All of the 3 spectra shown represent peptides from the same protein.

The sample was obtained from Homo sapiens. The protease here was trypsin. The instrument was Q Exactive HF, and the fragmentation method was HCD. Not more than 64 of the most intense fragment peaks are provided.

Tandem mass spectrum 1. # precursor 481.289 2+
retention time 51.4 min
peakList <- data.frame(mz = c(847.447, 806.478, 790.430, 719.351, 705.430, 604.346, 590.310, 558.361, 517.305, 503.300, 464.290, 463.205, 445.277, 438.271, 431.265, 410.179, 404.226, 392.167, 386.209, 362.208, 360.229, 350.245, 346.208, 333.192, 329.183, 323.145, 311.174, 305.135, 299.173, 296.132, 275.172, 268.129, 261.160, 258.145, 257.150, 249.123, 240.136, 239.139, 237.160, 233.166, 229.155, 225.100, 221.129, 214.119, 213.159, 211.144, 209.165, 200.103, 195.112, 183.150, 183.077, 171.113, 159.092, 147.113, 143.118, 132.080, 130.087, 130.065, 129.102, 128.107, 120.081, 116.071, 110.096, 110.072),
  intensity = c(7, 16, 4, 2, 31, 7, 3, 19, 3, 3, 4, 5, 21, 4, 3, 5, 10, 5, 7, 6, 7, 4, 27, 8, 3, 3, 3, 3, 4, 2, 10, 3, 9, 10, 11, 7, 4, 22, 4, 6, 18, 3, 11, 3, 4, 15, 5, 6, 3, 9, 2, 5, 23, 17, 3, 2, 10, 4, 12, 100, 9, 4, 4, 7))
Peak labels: 147.113 (y1 +K); 275.172 (y2 +Q); 346.208 (y3 +A); 445.277 (y4 +V); 558.361 (y5 +L); 705.430 (y6 +F); 806.478 (y7 +T); 257.150 (b2 +[Acetyl]-LT); 517.305 (b4 +FL); 129.102 (y1-H2O); 130.087 (y1-NH3); 258.145 (y2-NH3); 329.183 (y3-NH3); 239.139 (b2-H2O); 386.209 (b3-H2O); 128.107 (a1); 229.155 (a2); 143.118 (int(VA-CO)); 171.113 (int(VA)); 200.103 (int(AQ)); 213.159 (int(LV)); 221.129 (int(TF-CO)); 233.166 (int(FL-CO)); 249.123 (int(TF)); 261.160 (int(FL)); 299.173 (int(VAQ)); 360.229 (int(FLV)); 362.208 (int(TFL)); 431.265 (int(FLVA)); 120.081 (immonium F)
Leading candidate: [Acetyl]-LTFLVAQK
ID confidence: fairly confident, 90%

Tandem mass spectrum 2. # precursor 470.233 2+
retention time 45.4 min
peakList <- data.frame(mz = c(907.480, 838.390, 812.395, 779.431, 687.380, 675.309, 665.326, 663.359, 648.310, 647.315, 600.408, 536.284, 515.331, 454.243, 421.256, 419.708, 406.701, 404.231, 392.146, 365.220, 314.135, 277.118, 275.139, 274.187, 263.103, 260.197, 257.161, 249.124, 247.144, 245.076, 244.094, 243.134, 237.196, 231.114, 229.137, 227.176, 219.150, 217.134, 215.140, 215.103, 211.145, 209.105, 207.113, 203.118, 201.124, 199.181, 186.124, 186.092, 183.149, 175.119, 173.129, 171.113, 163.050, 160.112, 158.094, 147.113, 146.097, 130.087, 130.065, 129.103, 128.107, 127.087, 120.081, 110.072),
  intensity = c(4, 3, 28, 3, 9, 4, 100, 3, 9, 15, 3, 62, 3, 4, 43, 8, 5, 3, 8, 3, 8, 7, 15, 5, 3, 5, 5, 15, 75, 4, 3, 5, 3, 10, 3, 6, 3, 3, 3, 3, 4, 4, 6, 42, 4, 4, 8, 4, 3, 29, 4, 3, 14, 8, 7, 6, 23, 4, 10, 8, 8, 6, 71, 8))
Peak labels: 175.119 (y1 +R); 274.187 (y2 +V); 421.256 (y3 +F); 536.284 (y4 +D); 665.326 (y5 +E); 812.395 (y6 +F); 406.701 (y6^2); 275.139 (b2 +[Delta:H(2)C(2)]-TF); 158.094 (y1-NH3); 257.161 (y2-NH3); 404.231 (y3-NH3); 647.315 (y5-H2O); 247.144 (a2); 245.076 (int(ED)); 249.124 (int(FE-CO)); 263.103 (int(DF)); 277.118 (int(FE)); 392.146 (int(FED)); 120.081 (immonium F)
Leading candidate: [Delta:H(2)C(2)]-TFEDFVR
ID confidence: fairly confident, 85%

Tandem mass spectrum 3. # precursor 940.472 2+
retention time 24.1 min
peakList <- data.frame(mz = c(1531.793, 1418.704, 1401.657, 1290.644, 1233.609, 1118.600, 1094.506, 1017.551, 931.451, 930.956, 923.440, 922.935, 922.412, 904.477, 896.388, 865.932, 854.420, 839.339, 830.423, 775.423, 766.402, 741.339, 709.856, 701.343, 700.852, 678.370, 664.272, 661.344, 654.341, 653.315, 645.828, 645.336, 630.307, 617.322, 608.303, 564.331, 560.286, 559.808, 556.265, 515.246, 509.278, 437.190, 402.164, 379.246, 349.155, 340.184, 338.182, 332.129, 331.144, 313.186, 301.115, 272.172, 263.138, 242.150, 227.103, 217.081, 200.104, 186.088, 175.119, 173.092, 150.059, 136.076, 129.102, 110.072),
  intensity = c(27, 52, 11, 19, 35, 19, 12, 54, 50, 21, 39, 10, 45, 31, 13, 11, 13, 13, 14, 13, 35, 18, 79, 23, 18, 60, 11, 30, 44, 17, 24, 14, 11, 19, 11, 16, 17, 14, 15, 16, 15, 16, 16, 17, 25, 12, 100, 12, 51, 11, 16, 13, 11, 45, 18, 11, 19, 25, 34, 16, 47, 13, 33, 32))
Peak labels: 150.059 (y1 +M); 349.155 (y3 +QA); 379.246 (b3 +KIH); 564.331 (b5 +NA); 678.370 (b6 +N); 775.423 (b7 +P); 1017.551 (b9 +EL); 509.278 (b9^2); 1118.600 (b10 +T); 559.808 (b10^2); 617.322 (b11^2 +D); 1290.644 (b12 +G); 645.828 (b12^2); 1418.704 (b13 +Q); 709.856 (b13^2); 1531.793 (b14 +I); 766.402 (b14^2); 830.423 (b15^2 +Q); 331.144 (y3-H2O); 332.129 (y3-NH3); 661.344 (b6-NH3); 700.852 (b13-H2O^2); 701.343 (b13-NH3^2); 186.088 (int(NA)); 200.104 (int(QA)); 217.081 (int(TD)); 227.103 (int(PE)); 242.150 (int(QI)); 301.115 (int(DGQ)); 313.186 (int(IQA)); 402.164 (int(TDGQ)); 437.190 (int(HNAN)); 556.265 (int(PELTD)); 110.072 (immonium H)
Leading candidate: KIHNANPELTDGQIQAM
ID confidence: confident, 99%

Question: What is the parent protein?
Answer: Acetyl-CoA carboxylase 1 (ACACA, Q13085).